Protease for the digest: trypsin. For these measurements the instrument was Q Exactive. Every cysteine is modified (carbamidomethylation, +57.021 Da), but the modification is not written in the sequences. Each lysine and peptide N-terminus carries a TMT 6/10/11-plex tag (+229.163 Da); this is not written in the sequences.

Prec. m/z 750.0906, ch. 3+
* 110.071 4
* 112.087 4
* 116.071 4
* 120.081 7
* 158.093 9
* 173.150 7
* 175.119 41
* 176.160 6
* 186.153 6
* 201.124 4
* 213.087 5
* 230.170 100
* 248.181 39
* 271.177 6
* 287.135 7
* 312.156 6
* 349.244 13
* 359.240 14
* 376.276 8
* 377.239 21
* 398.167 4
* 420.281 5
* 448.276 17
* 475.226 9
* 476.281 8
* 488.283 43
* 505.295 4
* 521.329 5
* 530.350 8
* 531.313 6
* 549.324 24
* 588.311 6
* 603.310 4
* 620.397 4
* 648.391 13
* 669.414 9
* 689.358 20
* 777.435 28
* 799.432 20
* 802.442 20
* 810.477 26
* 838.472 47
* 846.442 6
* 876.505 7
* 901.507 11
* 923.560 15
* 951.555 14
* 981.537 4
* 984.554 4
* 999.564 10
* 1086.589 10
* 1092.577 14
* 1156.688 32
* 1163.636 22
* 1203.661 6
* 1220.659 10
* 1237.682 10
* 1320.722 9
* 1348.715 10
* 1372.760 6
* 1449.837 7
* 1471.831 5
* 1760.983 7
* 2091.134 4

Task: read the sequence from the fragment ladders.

The 3+ precursor ion, m/z 750.0906, has neutral mass 2247.250 Da.

From the C-terminus, the y series, with water plus one proton (19.018) as its origin:
y1 175.119: +156.101 = R
y3 359.240: +184.121 = tentatively A + L/I, order unknown
y4 488.283: +129.043 = E
y5 603.310: +115.027 = D
y7 799.432: +196.122 = tentatively P + V, order unknown
y8 1156.688: +357.256 = K(+229.16)
y10 1372.760: +216.072 = tentatively D + T, or E + S, order unknown
y11 1471.831: +99.071 = V
From the final y ion to the whole peptide (MH+): 776.43 = residues left unassigned

b ions, from the N-terminus, starting at a proton (1.007):
b1 377.239: +376.232 = F with the terminal +229.16
b2 448.276: +71.037 = A
b3 549.324: +101.048 = T
b4 648.391: +99.067 = V
b5 777.435: +129.044 = E
b6 876.505: +99.070 = V
b8 1092.577: +216.072 = tentatively D + T, or E + S, order unknown
b9 1449.837: +357.260 = K(+229.16)
b ion 1760.983: +311.146 = residues left unassigned

Reading, N- to C-terminus: FATVEV<216.072>K<196.122>DE<184.121>R (unresolved stretches are given as masses).

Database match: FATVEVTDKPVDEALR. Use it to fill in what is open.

216.072 Da is TD, whose residues add up to 216.075.
196.122 Da is PV, whose residues add up to 196.121.
184.121 Da is AL, whose residues add up to 184.121.
The peptide's calculated mass is 2247.252 Da.

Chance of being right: 99%
Peak annotations:
112.09 Imm-R-NH3
120.08 Imm-F
158.09 y1-NH3
175.12 y1
201.12 TV internal
230.17 cleaved tag
271.18 y2-NH3
312.16 PVD internal
349.24 a1
359.24 y3
377.24 b1
420.28 a2
448.28 b2
488.28 y4
521.33 a3
531.31 b3-H2O
549.32 b3
603.31 y5
620.40 a4
648.39 b4
669.41 DKPV internal
777.44 b5
799.43 y7
876.51 b6
1092.58 b8
1156.69 y8
1372.76 y10
1449.84 b9
1471.83 y11
1760.98 b12